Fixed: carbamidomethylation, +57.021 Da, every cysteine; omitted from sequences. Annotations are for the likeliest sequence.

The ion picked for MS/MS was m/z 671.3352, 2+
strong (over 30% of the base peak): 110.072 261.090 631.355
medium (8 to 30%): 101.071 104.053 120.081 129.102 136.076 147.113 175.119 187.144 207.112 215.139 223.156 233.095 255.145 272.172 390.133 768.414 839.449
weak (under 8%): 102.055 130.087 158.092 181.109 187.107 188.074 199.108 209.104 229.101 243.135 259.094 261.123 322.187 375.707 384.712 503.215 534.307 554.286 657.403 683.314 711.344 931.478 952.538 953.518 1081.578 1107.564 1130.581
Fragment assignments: 175.12 [y1 +R], 272.17 [y2 +P], 534.31 [y4 +YV], 631.36 [y5 +P], 768.41 [y6 +H], 384.71 [y6²⁺], 839.45 [y7 +A], 952.54 [y8 +L], 1081.58 [y9 +E], 261.09 [b2 +ME], 390.13 [b3 +E], 503.22 [b4 +L], 158.09 [y1-NH3], 255.15 [y2-NH3], 233.10 [a2], 181.11 [internal-AH-CO], 209.10 [internal-AH], 215.14 [internal-EL-CO], 243.14 [internal-EL], 259.09 [internal-EE], 261.12 [internal-PY], 322.19 [internal-LAH], 102.06 [E immonium], 104.05 [M immonium], 110.07 [H immonium], 136.08 [Y immonium]
First choice: MEELAHPYVPR (high)
Modifications: none | Theoretical neutral mass: 1340.6547 Da | Precursor mass error: +0.8 ppm | Stretches of unproven order: M1-E2, Y8-V9

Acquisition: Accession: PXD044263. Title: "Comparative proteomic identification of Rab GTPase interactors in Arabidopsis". The sample comes from Arabidopsis thaliana. Liquid-grown seedling roots treated with NAA; DTSSP crosslinking, microsome solubilisation in CHAPS, anti-GFP magnetic bead co-IP; short SDS-PAGE, in-gel trypsin digestion; C18 nanoLC 60 min gradient, Q Exactive HF, top-12 HCD. Experimental condition: strain: Col-0; material: roots; treatment: naphthyl acetic acid; dose: 5 µM; time: 3 days after treatment (17 days growth); medium: 0.3x Murashige and Skoog, 1% sucrose, liquid; extract: anti-GFP co-immunoprecipitation of crosslinked microsomes. Peptides were generated by digestion with trypsin.